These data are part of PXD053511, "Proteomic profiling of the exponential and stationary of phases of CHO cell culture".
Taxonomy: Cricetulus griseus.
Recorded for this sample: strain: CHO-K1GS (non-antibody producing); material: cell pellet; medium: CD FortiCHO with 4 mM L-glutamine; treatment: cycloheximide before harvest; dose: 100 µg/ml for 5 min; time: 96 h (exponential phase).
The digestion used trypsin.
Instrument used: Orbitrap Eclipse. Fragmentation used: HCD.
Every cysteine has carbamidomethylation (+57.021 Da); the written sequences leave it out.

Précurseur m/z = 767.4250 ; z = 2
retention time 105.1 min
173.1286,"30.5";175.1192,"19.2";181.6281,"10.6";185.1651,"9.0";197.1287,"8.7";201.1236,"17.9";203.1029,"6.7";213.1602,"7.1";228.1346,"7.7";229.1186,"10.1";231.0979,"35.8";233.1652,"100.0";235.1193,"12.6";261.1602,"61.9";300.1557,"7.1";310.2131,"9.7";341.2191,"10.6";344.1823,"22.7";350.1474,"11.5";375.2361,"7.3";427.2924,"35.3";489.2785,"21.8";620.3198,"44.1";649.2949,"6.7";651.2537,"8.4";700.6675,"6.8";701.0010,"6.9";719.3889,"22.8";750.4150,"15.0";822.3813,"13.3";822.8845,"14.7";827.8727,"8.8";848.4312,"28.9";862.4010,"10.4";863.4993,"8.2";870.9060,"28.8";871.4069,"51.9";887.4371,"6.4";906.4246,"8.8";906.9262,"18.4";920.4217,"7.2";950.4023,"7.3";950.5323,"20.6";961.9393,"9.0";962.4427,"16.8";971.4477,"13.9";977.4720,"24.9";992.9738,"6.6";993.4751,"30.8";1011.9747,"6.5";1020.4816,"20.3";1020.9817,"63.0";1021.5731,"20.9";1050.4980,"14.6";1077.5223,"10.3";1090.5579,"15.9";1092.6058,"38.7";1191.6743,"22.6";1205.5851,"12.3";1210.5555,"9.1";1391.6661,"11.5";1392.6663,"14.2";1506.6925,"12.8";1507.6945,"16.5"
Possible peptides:
* LGLFEELWTAQVK (60%)
Peak identities: no assignments
Probable co-eluting peptide: TEIVAASLYDLLAR (2+, m/z 767.93): y1+ 175.1192, b2+ 231.0979, b3+ 344.1823, y6+ 750.4150, y7+ 863.4993, y8+ 950.5323, y9+ 1021.5731, y10+ 1092.6058, y11+ 1191.6743